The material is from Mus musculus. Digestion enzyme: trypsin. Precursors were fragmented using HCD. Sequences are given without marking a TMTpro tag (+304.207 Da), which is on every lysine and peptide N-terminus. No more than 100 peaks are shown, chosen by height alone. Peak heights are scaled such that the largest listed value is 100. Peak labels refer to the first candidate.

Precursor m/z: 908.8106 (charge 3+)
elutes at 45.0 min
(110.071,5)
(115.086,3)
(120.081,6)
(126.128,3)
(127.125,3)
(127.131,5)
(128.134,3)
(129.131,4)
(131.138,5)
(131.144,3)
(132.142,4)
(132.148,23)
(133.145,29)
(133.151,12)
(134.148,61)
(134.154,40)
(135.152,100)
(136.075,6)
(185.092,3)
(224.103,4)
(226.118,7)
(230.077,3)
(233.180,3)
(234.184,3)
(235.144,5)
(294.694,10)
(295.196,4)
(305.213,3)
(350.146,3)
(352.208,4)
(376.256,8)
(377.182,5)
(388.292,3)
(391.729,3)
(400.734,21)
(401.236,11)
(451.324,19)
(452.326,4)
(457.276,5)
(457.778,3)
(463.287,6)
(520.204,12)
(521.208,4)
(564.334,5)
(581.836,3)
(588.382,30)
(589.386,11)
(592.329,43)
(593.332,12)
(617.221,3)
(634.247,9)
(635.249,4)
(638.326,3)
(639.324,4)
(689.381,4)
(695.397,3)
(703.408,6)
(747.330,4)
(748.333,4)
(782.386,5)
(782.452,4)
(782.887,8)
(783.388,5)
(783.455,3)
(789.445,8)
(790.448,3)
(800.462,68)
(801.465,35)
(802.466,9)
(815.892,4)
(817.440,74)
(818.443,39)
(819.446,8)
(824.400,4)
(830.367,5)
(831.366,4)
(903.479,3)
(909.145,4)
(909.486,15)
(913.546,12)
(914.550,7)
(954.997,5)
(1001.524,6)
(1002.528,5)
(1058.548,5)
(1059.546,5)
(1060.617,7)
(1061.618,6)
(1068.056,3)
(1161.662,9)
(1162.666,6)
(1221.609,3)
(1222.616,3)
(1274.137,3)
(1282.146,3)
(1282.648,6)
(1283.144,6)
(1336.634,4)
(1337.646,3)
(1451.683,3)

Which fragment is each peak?
immonium H (110.071), immonium F (120.081), tag reporter (126.128), tag reporter (127.125), tag reporter (127.131), tag reporter (128.134), tag reporter (129.131), tag reporter (131.138), tag reporter (131.144), tag reporter (132.142), tag reporter (132.148), tag reporter (133.145), tag reporter (133.151), tag reporter (134.148), tag reporter (134.154), tag reporter (135.152), immonium Y (136.075), internal PS (185.092), internal PQ (226.118), internal DN (230.077), y2++ (294.694), y2++ isotope (295.196), whole tag (305.213), internal PDH (350.146), y3++ (352.208), b1 (376.256), y4-H2O++ (391.729), y4++ (400.734), y4++ isotope (401.236), y1 (451.324), y1 isotope (452.326), y5++ (457.276), y5++ isotope (457.778), b2 (463.287), internal PSGYD (520.204), internal PSGYD isotope (521.208), a3 (564.334), y2 (588.382), y2 isotope (589.386), b3 (592.329), b3 isotope (593.332), internal PSGYDN (634.247), internal PSGYDN isotope (635.249), b4 (689.381), y3 (703.408), y4-H2O (782.452), y4-H2O isotope (783.455), a5 (789.445), a5 isotope (790.448), y4 (800.462), y4 isotope (801.465), y4 2nd isotope (802.466), b5 (817.440), b5 isotope (818.443), b5 2nd isotope (819.446), y5 (913.546), y5 isotope (914.550), b7 (1001.524), b7 isotope (1002.528), b8 (1058.548), b8 isotope (1059.546), y6 (1060.617), y6 isotope (1061.618), y7 (1161.662), y7 isotope (1162.666), b9 (1221.609), b9 isotope (1222.616), b10 (1336.634), b10 isotope (1337.646)

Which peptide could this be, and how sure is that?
{"ASEPQPSGYDNLTFLPDHK": "confident"}

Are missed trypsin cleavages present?
Zero.

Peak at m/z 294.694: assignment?
The peak at m/z 294.694 is y2++: the last 2 residues (HK), charge 2+.

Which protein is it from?
Cadherin-related family member 5 (Cdhr5, Q8VHF2), residues 677 to 695.